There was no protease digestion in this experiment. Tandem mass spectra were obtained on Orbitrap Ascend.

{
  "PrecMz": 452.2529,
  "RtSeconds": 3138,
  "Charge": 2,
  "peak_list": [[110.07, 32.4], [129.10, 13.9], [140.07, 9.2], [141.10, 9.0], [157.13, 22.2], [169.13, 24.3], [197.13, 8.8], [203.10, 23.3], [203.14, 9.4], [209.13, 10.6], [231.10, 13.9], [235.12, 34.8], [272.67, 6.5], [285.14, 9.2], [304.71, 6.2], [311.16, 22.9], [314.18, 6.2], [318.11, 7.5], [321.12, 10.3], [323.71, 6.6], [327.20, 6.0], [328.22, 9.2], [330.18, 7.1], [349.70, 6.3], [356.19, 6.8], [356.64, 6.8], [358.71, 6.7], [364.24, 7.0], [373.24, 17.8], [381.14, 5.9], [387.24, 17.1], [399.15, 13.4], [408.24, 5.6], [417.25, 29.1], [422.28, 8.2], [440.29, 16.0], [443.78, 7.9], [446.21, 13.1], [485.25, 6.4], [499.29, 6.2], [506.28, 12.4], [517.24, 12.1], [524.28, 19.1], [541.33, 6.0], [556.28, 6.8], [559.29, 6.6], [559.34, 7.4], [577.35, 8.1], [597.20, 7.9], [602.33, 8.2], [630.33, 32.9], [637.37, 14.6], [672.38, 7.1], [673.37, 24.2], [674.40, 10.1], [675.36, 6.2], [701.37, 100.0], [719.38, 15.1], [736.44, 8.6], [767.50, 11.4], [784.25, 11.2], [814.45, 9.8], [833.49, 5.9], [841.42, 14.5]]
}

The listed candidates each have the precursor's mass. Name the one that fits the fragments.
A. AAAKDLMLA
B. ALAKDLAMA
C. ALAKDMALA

Candidate C. Totals of matched b and y ions: 3 for A, 3 for B and 6 for C.

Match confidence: 99%
Fragment ions: 157.13 [a2] | 203.14 [y2] | 318.11 [DMA internal] | 446.21 [AKDM internal] | 499.29 [b5] | 602.33 [a6] | 630.33 [b6] | 673.37 [a7] | 701.37 [b7] | 719.38 [y7] | 814.45 [b8]